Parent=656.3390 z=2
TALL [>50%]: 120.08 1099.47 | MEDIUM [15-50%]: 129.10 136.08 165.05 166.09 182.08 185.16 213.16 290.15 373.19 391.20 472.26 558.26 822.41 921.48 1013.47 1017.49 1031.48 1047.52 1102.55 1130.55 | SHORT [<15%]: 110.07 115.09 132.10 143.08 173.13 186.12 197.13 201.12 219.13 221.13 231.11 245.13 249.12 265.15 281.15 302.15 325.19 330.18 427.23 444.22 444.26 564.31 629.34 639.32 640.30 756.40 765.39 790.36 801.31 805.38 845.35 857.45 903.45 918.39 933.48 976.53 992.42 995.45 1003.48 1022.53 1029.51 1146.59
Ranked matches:
* AAFTVGSNGKNVF (0.99)
Calculated monoisotopic mass: 1310.6619 Da
Cleavages seen: 10 of 12
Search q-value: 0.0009
Source protein: Nuclear pore complex protein Nup153 (NUP153, P49790)
Position in protein: 1443-1455
Observed mass: 1310.663 Da
Order taken from the database: S7-N8
What each peak is: immonium F (120.08), y8 (822.41), b4-H2O (373.19), b11 (1047.52), y1 (166.09), b5-H2O (472.26), b4 (391.20), y9 (921.48), b3 (290.15), y10 (1022.53), b11-H2O (1029.51), b9 (805.38), b2 (143.08), a2 (115.09), b10 (933.48), b12 (1146.59), y5 (564.31), y7 (765.39), y2 (265.15)

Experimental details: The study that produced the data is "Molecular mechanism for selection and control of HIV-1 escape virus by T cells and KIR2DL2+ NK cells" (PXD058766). The study covers Homo sapiens and Human immunodeficiency virus 1. Sample details: strain: CD4.221-C*12:02; material: B lymphoblastoid cells; treatment: HIV-1 NL4-3 PolV472A infection; genotype: virus Pol V472A mutant; time: 3 days post infection; extract: HLA class I peptides (W6/32 immunoprecipitation); fraction: even fraction pool. Digestion protocol: none (no protease). Spectrometer: Q Exactive HF.